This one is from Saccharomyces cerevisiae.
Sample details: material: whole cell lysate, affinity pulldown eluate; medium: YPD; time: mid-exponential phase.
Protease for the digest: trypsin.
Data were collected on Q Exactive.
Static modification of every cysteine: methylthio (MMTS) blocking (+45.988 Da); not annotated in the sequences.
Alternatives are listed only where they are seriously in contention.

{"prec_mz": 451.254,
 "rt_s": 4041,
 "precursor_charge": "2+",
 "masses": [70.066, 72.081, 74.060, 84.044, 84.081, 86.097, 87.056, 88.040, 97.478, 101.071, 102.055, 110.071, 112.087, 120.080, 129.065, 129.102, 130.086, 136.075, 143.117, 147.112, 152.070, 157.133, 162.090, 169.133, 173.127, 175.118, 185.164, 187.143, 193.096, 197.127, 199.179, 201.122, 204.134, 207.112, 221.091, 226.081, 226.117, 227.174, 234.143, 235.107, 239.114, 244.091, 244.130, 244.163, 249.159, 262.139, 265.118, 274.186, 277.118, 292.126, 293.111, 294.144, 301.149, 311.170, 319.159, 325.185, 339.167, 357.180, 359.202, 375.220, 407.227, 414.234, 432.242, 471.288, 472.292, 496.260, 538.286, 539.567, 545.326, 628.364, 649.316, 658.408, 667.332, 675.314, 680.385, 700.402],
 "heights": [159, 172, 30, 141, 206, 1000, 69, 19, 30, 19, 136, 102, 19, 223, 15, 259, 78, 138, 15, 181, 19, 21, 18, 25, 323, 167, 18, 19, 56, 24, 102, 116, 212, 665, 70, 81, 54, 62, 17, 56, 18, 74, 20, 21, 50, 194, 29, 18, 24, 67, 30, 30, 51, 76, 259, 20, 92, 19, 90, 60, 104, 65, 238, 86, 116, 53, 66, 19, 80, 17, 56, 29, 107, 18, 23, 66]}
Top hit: ENLILN[Deamidated]GK, probability 0.99
Modifications: deamidation on N6
Molecular formula: C39H68N10O14
Explained intensity: 43%
Bonds covered: 6 of 7
From protein: Coatomer subunit beta' (SEC27, P41811)
Residues: 791-798
Taxon: Saccharomyces cerevisiae
Order not shown by the fragments: E1-N2
Peak identities: [(84.04, "imm(E-H2O)"), (84.08, "imm(K-NH3)"), (86.10, "imm(L/I)"), (87.06, "imm(N)"), (102.06, "a1"), (129.10, "y1-H2O"), (130.09, "y1-NH3"), (147.11, "y1"), (204.13, "y2"), (226.08, "b2-H2O"), (244.09, "b2"), (301.15, "y3-H2O"), (319.16, "y3"), (339.17, "b3-H2O"), (414.23, "y4-H2O"), (432.24, "y4"), (545.33, "y5"), (658.41, "y6")]